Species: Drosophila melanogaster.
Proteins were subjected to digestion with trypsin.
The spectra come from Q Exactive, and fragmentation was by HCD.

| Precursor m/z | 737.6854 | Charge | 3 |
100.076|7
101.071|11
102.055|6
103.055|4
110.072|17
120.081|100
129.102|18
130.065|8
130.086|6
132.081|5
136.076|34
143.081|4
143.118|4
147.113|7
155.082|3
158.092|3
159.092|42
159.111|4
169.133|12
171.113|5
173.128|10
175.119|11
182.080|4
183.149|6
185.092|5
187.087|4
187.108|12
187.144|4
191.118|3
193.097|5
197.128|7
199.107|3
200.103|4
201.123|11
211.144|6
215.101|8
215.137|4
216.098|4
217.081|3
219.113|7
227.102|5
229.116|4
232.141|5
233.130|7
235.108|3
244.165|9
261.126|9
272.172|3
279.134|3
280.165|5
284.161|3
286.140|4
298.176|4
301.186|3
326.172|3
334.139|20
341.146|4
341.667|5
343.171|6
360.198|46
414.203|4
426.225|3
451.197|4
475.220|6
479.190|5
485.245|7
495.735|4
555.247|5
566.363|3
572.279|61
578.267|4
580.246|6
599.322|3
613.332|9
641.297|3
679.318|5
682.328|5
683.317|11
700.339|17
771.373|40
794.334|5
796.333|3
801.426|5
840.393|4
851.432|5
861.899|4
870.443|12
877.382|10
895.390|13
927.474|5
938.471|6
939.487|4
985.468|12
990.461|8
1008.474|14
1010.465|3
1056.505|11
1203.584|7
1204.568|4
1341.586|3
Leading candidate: M[Oxidation]LVGM[Dioxidation]VDTIFADVAQPDQGR
How sure: 85%
Other possibilities: n/a
Monoisotopic mass: 2210.0348 Da
Precursor mass error: -0.2 ppm
Protein match: rRNA 2'-O-methyltransferase fibrillarin (Fib, Q9W1V3)
Organism: Drosophila melanogaster
Stretches of unproven order: M1-L2, G4-M5, D17-Q18
Labelled peaks:
ion	m/z
imm(Q)	101.07
imm(F)	120.08
int. VA-28	143.12
y1-17	158.09
int. VA	171.11
y1	175.12
int. VD-28	187.11
int. TI-28	187.14
int. FA-28	191.12
b2-64	197.13
int. AQ	200.10
int. VD	215.10
int. TI	215.14
int. DT	217.08
int. FA	219.11
y2	232.14
a2	233.13
b2	261.13
int. ADV	286.14
int. FAD	334.14
int. QPD	341.15
y6-18(2+)	341.67
y3-17	343.17
b3	360.20
y4	475.22
y5-17	555.25
y5	572.28
b5	580.25
b6	679.32
y6-18	682.33
y6-17	683.32
y6	700.34
y7	771.37
b7	794.33
y8	870.44
b8-18	877.38
b8	895.39
y9	985.47
b9-18	990.46
b9	1008.47
y10	1056.51
y11	1203.58